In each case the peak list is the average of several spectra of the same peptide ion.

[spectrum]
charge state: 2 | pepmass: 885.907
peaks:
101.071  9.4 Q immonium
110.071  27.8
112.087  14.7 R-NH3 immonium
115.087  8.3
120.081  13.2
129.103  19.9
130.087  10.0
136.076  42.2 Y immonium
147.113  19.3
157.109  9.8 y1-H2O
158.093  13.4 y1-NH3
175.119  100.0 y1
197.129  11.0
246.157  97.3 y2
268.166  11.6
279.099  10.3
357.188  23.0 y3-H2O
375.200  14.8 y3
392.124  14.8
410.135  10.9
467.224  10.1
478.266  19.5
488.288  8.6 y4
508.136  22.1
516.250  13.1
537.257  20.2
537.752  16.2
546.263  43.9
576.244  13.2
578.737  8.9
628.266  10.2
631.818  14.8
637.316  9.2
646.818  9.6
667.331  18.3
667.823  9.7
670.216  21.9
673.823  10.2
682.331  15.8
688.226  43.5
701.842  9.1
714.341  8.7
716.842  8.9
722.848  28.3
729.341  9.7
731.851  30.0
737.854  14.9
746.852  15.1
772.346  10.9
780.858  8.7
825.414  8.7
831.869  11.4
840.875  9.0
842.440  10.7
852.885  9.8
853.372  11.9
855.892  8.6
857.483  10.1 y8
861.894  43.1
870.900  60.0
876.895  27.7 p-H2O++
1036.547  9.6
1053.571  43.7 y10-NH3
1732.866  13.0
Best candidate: YDEAPSNVAQAVIEAR plus a potassium ion in place of a proton (+37.956 Da), site not determined
Confidence: fairly confident
From protein: Elongation factor G (fusA, P0A6M8)
Protein positions: 687-702
Taxon: Escherichia coli

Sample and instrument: Source organism: Escherichia coli. Precursors were fragmented using HCD.